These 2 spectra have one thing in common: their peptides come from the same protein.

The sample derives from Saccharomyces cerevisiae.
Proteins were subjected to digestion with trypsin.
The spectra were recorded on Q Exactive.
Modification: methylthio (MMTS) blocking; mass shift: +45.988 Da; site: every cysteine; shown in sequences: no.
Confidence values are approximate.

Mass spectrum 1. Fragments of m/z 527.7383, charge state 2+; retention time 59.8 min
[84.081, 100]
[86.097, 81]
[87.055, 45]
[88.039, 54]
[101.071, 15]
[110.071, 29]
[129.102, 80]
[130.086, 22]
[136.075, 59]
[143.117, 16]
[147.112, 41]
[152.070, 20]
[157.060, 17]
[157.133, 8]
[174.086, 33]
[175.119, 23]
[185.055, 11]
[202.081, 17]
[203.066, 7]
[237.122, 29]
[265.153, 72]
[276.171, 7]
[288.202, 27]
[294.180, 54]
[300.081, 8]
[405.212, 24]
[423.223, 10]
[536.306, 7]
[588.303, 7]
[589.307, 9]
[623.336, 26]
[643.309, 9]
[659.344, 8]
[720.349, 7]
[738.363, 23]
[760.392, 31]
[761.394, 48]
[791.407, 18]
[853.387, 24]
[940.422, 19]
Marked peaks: 84.081 is imm. K-NH3, 86.097 is imm. L/I, 87.055 is a1, 88.039 is imm. D, 129.102 is y1-H2O, 130.086 is y1-NH3, 147.112 is y1, 174.086 is a2, 185.055 is b2-NH3, 202.081 is b2, 276.171 is y2-H2O, 294.180 is y2, 300.081 is b3-NH3, 405.212 is y3-H2O, 423.223 is y3, 536.306 is y4, 623.336 is y5, 720.349 is y6-H2O, 738.363 is y6, 853.387 is y7, 940.422 is y8
Peptide: NSDDSLEFK, probability 0.99

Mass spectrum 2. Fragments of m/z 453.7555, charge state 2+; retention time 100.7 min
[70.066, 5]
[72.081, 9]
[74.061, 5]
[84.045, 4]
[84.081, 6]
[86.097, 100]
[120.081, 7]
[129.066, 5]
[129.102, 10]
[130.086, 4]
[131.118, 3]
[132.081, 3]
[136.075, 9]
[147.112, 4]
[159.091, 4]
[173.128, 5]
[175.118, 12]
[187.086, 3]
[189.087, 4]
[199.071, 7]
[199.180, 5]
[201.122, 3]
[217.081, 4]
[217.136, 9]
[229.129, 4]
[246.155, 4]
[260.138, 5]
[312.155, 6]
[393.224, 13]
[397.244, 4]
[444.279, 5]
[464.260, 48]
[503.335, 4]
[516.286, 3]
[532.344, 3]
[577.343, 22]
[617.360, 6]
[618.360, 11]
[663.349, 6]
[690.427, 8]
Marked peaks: 84.045 is imm. E-H2O, 86.097 is imm. L/I, 120.081 is imm. F, 173.128 is int. SL-CO, 175.118 is y1, 189.087 is a2, 199.071 is b2-H2O, 201.122 is int. SL, 217.081 is b2, 229.129 is y2-NH3, 246.155 is y2, 312.155 is b3-H2O, 393.224 is y3, 464.260 is y4, 577.343 is y5, 690.427 is y6
Peptide: ESLIAFAR, probability 0.99

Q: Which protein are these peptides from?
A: ER-retained PMA1-suppressing protein 1 (EPS1, P40557).

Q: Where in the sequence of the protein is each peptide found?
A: ESLIAFAR (131-138), NSDDSLEFK (190-198).

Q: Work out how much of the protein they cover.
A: 17 of 701 residues, which is 2%.